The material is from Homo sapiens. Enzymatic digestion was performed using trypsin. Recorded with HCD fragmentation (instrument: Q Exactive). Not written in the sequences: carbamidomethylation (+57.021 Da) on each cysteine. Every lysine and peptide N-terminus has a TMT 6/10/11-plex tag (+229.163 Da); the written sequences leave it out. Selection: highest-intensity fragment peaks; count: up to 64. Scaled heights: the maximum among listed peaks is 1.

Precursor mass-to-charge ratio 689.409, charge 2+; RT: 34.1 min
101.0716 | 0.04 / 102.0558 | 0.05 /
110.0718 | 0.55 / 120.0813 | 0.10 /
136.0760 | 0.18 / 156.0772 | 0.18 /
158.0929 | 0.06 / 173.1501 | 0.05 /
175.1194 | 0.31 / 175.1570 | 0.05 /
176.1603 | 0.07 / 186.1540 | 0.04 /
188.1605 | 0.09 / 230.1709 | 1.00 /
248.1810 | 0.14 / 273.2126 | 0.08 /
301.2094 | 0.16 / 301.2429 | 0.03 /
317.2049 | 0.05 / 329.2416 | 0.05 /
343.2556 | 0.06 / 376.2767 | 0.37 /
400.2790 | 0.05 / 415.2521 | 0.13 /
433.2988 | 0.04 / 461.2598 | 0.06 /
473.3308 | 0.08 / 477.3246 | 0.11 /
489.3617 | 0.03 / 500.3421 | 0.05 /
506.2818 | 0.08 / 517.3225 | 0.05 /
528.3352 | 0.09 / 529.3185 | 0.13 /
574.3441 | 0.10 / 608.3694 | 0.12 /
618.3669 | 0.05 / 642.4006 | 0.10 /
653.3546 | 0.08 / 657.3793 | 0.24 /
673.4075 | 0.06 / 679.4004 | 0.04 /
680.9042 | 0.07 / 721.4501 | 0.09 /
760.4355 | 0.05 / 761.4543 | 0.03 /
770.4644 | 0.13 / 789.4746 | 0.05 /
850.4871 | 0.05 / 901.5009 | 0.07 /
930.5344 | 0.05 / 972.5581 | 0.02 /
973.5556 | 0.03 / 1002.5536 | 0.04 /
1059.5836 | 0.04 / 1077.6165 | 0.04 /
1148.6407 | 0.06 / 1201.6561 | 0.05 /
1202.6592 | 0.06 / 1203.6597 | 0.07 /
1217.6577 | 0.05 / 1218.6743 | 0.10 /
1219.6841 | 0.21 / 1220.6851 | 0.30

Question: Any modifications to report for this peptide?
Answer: Nope.

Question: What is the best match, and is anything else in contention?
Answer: ANLEIMTK
Confidence: 0.90

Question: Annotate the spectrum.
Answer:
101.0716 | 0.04 ? / 102.0558 | 0.05 imm E /
110.0718 | 0.55 ? / 120.0813 | 0.10 ? /
136.0760 | 0.18 ? / 156.0772 | 0.18 ? /
158.0929 | 0.06 ? / 173.1501 | 0.05 ? /
175.1194 | 0.31 ? / 175.1570 | 0.05 ? /
176.1603 | 0.07 ? / 186.1540 | 0.04 ? /
188.1605 | 0.09 ? / 230.1709 | 1.00 cleaved tag /
248.1810 | 0.14 ? / 273.2126 | 0.08 a1 /
301.2094 | 0.16 b1 / 301.2429 | 0.03 ? /
317.2049 | 0.05 ? / 329.2416 | 0.05 ? /
343.2556 | 0.06 ? / 376.2767 | 0.37 y1 /
400.2790 | 0.05 ? / 415.2521 | 0.13 b2 /
433.2988 | 0.04 ? / 461.2598 | 0.06 ? /
473.3308 | 0.08 ? / 477.3246 | 0.11 y2 /
489.3617 | 0.03 ? / 500.3421 | 0.05 a3 /
506.2818 | 0.08 ? / 517.3225 | 0.05 ? /
528.3352 | 0.09 b3 / 529.3185 | 0.13 ? /
574.3441 | 0.10 ? / 608.3694 | 0.12 y3 /
618.3669 | 0.05 ? / 642.4006 | 0.10 ? /
653.3546 | 0.08 ? / 657.3793 | 0.24 b4 /
673.4075 | 0.06 ? / 679.4004 | 0.04 ? /
680.9042 | 0.07 parent-NH3++ / 721.4501 | 0.09 y4 /
760.4355 | 0.05 ? / 761.4543 | 0.03 ? /
770.4644 | 0.13 b5 / 789.4746 | 0.05 ? /
850.4871 | 0.05 y5 / 901.5009 | 0.07 b6 /
930.5344 | 0.05 ? / 972.5581 | 0.02 ? /
973.5556 | 0.03 ? / 1002.5536 | 0.04 b7 /
1059.5836 | 0.04 ? / 1077.6165 | 0.04 y7 /
1148.6407 | 0.06 ? / 1201.6561 | 0.05 ? /
1202.6592 | 0.06 ? / 1203.6597 | 0.07 ? /
1217.6577 | 0.05 ? / 1218.6743 | 0.10 ? /
1219.6841 | 0.21 ? / 1220.6851 | 0.30 ?